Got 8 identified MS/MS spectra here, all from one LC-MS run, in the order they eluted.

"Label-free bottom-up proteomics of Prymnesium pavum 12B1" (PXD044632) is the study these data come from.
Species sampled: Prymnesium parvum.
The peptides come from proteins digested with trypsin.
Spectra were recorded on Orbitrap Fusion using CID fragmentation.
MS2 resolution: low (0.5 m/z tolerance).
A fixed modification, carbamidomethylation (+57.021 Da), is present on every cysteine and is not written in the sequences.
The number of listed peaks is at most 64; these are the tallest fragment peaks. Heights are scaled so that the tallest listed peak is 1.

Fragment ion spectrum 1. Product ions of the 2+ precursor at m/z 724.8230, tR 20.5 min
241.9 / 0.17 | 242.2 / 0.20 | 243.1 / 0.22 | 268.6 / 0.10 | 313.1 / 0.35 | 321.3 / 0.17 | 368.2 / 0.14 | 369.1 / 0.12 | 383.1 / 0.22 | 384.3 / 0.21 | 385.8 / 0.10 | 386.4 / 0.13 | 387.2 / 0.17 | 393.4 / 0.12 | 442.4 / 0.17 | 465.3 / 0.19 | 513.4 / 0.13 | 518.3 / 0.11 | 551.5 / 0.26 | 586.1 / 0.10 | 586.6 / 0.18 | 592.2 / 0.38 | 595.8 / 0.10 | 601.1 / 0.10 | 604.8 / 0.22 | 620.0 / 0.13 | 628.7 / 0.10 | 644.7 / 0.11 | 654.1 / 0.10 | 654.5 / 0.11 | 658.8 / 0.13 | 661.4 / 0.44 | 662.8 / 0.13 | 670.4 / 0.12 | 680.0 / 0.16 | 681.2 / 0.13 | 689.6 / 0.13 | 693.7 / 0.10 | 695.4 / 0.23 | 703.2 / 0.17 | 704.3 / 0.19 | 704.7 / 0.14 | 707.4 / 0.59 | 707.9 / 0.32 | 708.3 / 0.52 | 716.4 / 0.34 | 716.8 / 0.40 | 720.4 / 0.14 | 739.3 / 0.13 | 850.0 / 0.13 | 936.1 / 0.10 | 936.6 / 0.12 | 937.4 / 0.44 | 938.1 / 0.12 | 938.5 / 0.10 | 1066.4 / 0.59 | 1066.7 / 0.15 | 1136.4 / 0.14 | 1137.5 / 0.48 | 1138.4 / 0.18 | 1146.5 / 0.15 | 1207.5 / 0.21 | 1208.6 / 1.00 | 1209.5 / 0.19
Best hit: LQAAESEQQCER
Estimated confidence: strong, 90%
Also possible: none in contention
PTMs: only the fixed ones | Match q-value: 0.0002 | Protein match: peptidylprolyl isomerase (AB1Y20_003239, A0AB34JB02) | Species: Prymnesium parvum | Precursor neutral mass: 1447.631 Da
Identified fragments: 592.2 = y4 | 720.4 = y5 | 936.6 = y7 | 1136.4 = y9 | 1207.5 = y10 | 242.2 = b2 | 313.1 = b3 | 513.4 = b5 | 703.2 = y5-NH3 | 716.8 = prec-NH3++

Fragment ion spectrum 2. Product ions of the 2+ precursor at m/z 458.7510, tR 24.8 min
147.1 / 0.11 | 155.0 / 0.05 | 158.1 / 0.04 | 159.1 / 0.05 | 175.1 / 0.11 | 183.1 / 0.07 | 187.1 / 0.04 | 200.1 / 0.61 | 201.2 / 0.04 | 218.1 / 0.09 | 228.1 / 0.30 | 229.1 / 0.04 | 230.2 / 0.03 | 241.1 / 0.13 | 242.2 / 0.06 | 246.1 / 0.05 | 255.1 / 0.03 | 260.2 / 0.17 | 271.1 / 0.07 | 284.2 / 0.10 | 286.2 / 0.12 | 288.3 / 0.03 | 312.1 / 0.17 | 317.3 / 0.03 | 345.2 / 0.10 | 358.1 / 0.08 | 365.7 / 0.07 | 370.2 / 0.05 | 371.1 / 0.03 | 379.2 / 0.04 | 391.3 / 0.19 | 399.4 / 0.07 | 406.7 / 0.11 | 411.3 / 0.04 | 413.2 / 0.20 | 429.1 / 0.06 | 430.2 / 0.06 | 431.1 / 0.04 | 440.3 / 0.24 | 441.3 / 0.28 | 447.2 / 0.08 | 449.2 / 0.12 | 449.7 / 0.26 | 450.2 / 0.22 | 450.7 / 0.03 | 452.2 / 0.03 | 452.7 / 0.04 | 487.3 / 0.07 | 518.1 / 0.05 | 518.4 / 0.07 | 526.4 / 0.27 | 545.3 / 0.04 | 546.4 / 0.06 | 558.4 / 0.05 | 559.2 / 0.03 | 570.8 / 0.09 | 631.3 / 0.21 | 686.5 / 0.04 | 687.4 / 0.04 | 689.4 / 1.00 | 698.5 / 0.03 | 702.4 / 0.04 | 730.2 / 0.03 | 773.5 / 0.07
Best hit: NIYLTHR
Estimated confidence: very strong, 98%
Also possible: none in contention
PTMs: none | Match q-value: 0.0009 | Protein match: MIR domain-containing protein (AB1Y20_000761, A0AB34K5R9) | Species: Prymnesium parvum | Precursor neutral mass: 915.487 Da
Identified fragments: 175.1 = y1 | 312.1 = y2 | 413.2 = y3 | 526.4 = y4 | 689.4 = y5 | 345.2 = y5++ | 228.1 = b2 | 391.3 = b3 | 158.1 = y1-NH3 | 487.3 = b4-NH3 | 200.1 = a2 | 449.7 = prec-H2O++

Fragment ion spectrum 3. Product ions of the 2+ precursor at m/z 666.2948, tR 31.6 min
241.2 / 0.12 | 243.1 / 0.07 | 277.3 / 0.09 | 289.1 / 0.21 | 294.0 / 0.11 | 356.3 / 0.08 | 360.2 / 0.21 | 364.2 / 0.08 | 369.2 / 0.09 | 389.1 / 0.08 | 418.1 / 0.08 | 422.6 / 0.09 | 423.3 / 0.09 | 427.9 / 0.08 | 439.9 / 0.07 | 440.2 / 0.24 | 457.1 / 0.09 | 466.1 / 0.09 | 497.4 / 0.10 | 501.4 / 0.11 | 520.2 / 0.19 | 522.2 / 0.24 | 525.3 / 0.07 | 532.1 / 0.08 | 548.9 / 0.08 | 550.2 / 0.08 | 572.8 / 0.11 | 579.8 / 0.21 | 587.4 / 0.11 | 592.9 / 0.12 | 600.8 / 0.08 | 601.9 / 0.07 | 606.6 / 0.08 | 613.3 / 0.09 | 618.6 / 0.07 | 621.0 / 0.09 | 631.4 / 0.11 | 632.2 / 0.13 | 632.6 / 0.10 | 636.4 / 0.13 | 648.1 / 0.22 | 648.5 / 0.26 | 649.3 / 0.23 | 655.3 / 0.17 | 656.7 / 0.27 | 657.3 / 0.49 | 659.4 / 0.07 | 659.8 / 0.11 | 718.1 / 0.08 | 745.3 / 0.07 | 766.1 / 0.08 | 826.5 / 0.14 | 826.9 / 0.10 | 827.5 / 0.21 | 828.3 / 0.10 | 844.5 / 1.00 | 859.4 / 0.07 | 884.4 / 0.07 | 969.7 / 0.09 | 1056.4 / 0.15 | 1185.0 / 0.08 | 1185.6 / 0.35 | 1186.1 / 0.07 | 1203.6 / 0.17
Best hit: [Acetyl]-MDAQPDREAEK
Estimated confidence: very strong, 99%
Also possible: none in contention
PTMs: acetylation on the N-terminus | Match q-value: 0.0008 | Protein match: J domain-containing protein (AB1Y20_004183, A0AB34J8Z5) | Species: Prymnesium parvum | Precursor neutral mass: 1330.575 Da
Identified fragments: 632.2 = y5 | 844.5 = y7 | 579.8 = y10++ | 289.1 = b2 | 360.2 = b3 | 1056.4 = b9 | 1185.6 = b10 | 827.5 = y7-NH3 | 657.3 = prec-H2O++

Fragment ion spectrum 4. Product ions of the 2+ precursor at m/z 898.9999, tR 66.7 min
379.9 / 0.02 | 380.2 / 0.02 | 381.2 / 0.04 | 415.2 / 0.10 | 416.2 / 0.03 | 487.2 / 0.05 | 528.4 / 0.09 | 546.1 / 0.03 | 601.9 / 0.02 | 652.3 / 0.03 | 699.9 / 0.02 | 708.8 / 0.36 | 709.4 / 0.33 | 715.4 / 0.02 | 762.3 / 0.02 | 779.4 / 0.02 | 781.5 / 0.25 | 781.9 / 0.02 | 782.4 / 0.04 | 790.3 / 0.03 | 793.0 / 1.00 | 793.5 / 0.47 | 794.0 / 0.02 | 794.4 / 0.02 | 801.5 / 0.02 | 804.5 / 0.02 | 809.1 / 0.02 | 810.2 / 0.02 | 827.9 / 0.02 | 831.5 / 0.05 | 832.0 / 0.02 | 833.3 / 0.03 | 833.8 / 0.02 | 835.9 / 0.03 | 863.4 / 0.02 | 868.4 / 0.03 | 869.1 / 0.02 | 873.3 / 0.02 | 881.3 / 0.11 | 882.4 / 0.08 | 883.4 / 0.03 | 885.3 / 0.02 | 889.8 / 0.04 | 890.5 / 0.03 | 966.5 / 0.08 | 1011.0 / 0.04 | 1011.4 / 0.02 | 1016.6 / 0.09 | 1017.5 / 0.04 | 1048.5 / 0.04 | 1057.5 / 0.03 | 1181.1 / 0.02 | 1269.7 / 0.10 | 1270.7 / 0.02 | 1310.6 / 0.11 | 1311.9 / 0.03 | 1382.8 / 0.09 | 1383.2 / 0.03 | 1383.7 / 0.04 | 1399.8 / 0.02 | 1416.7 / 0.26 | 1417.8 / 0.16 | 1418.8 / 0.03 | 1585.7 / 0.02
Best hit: LVPAPPANAGQPGVLPNGK
Estimated confidence: strong, 90%
Also possible: none in contention
PTMs: none | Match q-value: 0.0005 | Protein match: CHORD domain-containing protein (AB1Y20_005376, A0AB34J6B5) | Species: Prymnesium parvum | Precursor neutral mass: 1795.985 Da
Identified fragments: 415.2 = y4 | 528.4 = y5 | 781.5 = y8 | 966.5 = y10 | 1416.7 = y15 | 708.8 = y15++ | 793.0 = y17++ | 381.2 = b4 | 831.5 = b9 | 1016.6 = b11 | 1269.7 = b14 | 1382.8 = b15 | 1399.8 = y15-NH3 | 416.2 = y4 iso1 | 1017.5 = b11 iso1 | 1270.7 = b14 iso1 | 1417.8 = y15 iso1

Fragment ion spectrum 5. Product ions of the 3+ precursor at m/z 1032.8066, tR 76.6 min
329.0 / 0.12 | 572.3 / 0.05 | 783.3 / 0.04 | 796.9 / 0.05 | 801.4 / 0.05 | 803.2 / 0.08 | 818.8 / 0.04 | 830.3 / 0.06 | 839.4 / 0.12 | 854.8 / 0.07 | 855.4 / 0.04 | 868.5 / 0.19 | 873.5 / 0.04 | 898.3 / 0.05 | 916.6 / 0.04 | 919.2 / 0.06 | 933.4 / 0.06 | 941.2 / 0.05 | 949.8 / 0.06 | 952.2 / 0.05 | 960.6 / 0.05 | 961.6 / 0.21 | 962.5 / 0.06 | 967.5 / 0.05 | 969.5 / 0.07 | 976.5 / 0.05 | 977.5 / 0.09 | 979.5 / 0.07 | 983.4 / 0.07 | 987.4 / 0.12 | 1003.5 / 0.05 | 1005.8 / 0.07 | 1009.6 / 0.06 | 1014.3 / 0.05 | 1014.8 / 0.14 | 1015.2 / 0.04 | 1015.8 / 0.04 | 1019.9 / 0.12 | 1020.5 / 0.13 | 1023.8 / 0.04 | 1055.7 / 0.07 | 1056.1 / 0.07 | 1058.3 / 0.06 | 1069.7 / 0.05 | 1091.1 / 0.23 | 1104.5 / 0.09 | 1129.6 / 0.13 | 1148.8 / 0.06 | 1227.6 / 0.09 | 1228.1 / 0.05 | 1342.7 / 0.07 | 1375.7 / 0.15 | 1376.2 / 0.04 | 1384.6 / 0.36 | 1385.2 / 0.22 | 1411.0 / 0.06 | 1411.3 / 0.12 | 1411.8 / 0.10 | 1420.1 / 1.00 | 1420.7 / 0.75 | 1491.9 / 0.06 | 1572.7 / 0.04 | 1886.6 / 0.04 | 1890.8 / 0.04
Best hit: LVEEIVRPEQGEQEDSEAAADGTADGAAPAA
Estimated confidence: strong, 90%
Also possible: none in contention
PTMs: none | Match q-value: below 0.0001 | Protein match: 30S ribosomal protein S17, chloroplastic (AB1Y20_001783, A0AB34KC72) | Species: Prymnesium parvum | Precursor neutral mass: 3095.398 Da
Identified fragments: 329.0 = y4 | 572.3 = y7 | 801.4 = y10 | 987.4 = y12 | 1058.3 = y13 | 1129.6 = y14 | 839.4 = b7 | 1019.9 = b18++ | 1055.7 = b19++ | 1091.1 = b20++ | 1227.6 = b23++ | 1384.6 = b27++ | 1420.1 = b28++ | 783.3 = y10-H2O | 898.3 = y11-H2O | 969.5 = y12-H2O | 1375.7 = b27-H2O++ | 1411.3 = b28-H2O++

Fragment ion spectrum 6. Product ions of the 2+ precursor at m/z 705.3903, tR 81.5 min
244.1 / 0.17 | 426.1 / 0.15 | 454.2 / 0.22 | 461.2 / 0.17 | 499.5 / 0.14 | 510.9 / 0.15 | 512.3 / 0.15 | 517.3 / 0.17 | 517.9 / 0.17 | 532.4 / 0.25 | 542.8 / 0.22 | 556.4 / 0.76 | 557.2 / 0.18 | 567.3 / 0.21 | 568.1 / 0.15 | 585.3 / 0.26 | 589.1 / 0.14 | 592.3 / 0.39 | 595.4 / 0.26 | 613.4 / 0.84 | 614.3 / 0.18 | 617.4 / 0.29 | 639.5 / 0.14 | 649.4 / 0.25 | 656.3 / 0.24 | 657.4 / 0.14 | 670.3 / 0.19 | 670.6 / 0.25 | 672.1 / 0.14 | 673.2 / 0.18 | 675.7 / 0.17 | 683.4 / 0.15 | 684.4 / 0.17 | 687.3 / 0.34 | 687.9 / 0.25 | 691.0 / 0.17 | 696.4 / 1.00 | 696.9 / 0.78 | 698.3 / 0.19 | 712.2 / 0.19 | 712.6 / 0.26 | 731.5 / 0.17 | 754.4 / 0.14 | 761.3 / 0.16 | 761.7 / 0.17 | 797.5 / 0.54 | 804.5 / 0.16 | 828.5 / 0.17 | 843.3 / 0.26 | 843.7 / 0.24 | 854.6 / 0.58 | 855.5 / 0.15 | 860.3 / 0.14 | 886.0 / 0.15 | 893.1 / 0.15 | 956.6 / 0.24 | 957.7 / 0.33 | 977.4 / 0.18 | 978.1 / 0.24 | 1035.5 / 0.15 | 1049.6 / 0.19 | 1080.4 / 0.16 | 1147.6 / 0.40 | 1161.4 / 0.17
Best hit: LPSGVLMVGPPGTGK
Estimated confidence: strong, 90%
Also possible: none in contention
PTMs: none | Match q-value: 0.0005 | Protein match: AAA+ ATPase domain-containing protein (AB1Y20_001572, A0AB34KBR5) | Species: Prymnesium parvum | Precursor neutral mass: 1408.766 Da
Identified fragments: 556.4 = y6 | 613.4 = y7 | 712.6 = y8 | 843.7 = y9 | 956.6 = y10 | 454.2 = b5 | 567.3 = b6 | 698.3 = b7 | 797.5 = b8 | 854.6 = b9 | 595.4 = y7-H2O | 696.4 = prec-H2O++ | 557.2 = y6 iso1 | 614.3 = y7 iso1 | 855.5 = b9 iso1

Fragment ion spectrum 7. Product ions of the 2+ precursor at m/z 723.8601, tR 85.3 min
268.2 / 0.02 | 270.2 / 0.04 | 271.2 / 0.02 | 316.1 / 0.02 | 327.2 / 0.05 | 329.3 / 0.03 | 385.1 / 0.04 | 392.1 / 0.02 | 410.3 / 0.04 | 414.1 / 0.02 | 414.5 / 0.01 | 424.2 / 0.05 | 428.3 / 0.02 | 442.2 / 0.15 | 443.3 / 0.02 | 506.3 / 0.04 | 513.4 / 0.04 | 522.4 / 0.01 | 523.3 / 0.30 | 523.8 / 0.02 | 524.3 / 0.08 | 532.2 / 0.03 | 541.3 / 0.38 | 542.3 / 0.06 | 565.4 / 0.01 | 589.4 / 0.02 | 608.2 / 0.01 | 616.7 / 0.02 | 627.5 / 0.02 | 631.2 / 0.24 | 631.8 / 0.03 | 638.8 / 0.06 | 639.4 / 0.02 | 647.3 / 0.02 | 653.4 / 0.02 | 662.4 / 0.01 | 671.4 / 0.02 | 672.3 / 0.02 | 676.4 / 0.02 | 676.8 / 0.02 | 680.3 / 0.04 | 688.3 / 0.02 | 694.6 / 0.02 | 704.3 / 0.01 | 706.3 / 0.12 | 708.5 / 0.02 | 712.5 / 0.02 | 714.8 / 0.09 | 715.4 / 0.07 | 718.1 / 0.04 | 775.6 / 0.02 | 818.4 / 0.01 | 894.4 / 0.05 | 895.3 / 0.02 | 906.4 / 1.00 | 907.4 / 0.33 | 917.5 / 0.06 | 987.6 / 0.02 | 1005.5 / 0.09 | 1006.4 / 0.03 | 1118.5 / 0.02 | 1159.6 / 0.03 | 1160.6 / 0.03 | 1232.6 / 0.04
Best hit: TINLVPDDAGFER
Estimated confidence: very strong, 99%
Also possible: none in contention
PTMs: none | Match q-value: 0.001 | Protein match: enoyl-[acyl-carrier-protein] reductase (AB1Y20_004257, A0AB34J974) | Species: Prymnesium parvum | Precursor neutral mass: 1445.706 Da
Identified fragments: 906.4 = y8 | 1005.5 = y9 | 1232.6 = y11 | 616.7 = y11++ | 329.3 = b3 | 442.2 = b4 | 541.3 = b5 | 676.4 = y6-H2O | 987.6 = y9-H2O | 424.2 = b4-H2O | 523.3 = b5-H2O | 513.4 = a5 | 714.8 = prec-H2O++ | 443.3 = b4 iso1 | 542.3 = b5 iso1 | 907.4 = y8 iso1 | 1006.4 = y9 iso1

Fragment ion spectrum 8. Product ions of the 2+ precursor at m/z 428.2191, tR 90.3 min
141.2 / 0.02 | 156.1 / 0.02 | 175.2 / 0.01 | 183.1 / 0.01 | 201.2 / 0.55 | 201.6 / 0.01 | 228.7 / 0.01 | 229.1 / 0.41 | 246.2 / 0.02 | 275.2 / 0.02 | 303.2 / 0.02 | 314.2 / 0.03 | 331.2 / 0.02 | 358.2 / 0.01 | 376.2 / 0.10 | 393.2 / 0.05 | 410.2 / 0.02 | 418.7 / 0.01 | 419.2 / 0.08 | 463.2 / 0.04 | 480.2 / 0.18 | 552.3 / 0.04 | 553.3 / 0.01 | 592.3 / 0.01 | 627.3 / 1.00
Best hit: DIFSFAR
Estimated confidence: very strong, 99%
Also possible: none in contention
PTMs: none | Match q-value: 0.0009 | Protein match: 4-hydroxy-3-methylbut-2-en-1-yl diphosphate synthase (ferredoxin), chloroplastic (AB1Y20_000361, A0AB34K8B9) | Species: Prymnesium parvum | Precursor neutral mass: 854.424 Da
Identified fragments: 175.2 = y1 | 246.2 = y2 | 393.2 = y3 | 480.2 = y4 | 627.3 = y5 | 314.2 = y5++ | 229.1 = b2 | 376.2 = b3 | 201.2 = a2 | 419.2 = prec-H2O++